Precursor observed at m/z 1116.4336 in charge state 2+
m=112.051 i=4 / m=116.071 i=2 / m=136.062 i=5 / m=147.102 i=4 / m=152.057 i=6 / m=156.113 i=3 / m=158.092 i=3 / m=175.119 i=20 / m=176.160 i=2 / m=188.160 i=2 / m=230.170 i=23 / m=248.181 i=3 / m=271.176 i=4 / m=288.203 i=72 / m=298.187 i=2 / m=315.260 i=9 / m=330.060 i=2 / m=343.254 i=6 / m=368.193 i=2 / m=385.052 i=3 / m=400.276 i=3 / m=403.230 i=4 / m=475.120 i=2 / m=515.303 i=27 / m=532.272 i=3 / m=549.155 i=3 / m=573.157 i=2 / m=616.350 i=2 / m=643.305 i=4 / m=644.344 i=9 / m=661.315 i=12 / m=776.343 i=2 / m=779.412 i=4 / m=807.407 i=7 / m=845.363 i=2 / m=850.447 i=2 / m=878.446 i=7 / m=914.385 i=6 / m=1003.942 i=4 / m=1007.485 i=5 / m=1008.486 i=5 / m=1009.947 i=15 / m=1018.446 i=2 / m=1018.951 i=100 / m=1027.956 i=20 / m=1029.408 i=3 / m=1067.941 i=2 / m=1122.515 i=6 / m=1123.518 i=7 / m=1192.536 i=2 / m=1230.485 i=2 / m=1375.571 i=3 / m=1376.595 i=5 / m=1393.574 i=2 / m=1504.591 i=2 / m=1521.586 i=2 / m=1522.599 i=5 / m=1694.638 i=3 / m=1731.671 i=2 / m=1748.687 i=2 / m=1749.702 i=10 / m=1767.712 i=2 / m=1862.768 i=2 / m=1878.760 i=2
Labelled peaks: 175.12 y1, 288.20 y2, 403.23 y3, 532.27 y4, 661.32 y5, 776.34 y6, 343.25 b1, 400.28 b2, 515.30 b3, 644.34 b4, 807.41 b5, 878.45 b6, 1007.49 b7, 1122.52 b8, 158.09 y1-NH3, 271.18 y2-NH3, 643.31 y5-H2O, 845.36 y7-H3PO4, 315.26 a1, 616.35 a4, 779.41 a5, 850.45 a6, 230.17 whole tag, 1008.49 b7 isotope, 1123.52 b8 isotope
Putative peptide: [TMT6plex]-IGDEYAEDS[Phospho]S[Phospho]DEEDIR, 99%
Mods: a TMT 6/10/11-plex tag on the N-terminus, phosphorylation on S9 and phosphorylation on S10 | Theoretical neutral mass: 2230.8395 Da | Mass error: +5.9 ppm | Matched intensity: 51% | Bonds covered: 14 of 15 | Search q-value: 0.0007 | Protein: Ribosome biogenesis protein BOP1 (BOP1, Q14137) | Taxon: Homo sapiens | Observed mass: 2230.853 Da | Order not fixed by the main ion series: none

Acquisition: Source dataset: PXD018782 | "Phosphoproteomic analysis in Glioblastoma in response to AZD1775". Species sampled: Homo sapiens. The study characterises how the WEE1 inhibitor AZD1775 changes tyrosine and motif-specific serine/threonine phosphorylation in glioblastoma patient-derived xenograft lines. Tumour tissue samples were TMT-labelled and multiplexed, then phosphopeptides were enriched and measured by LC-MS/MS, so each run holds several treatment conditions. Sample details: strain: patient-derived xenograft line GBM22; material: glioblastoma xenograft tumour tissue; health: glioblastoma; method: TMT6plex labelling. The peptides come from proteins digested with trypsin. MS2 fragmentation method: HCD.